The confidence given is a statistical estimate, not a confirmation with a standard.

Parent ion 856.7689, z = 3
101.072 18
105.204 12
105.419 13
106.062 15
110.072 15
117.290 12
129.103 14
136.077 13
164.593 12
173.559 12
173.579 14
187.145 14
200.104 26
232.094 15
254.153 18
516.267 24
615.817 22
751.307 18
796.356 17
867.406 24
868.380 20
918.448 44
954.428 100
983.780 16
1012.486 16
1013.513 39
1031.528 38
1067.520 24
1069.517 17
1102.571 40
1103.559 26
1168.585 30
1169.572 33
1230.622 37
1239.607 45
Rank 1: KEITTSEEIAQVATISAN(-nh3)GDSHVGK
Match probability: 0.30
Measured neutral mass: 2567.285 Da
Peak identities: 954.43 = y10, 1239.61 = y13, 918.45 = b8, 1102.57 = b10, 1013.51 = b9-H2O, 1031.53 = b9, 1230.62 = b11, 1168.59 = y12, 200.10 = int AQ, 516.27 = b9++, 867.41 = y9, 1067.52 = y11, 615.82 = b11++, 101.07 = immonium Q, 796.36 = y8, 1012.49 = b20-H2O++, 110.07 = immonium H, 129.10 = y1-H2O

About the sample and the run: Source species: Saccharomyces cerevisiae. Sample conditions: material: mitochondria; genotype: wild type; method: Orbitrap Exploris 480, DDA positive mode. Digested with trypsin. For these spectra the fragmentation method was HCD.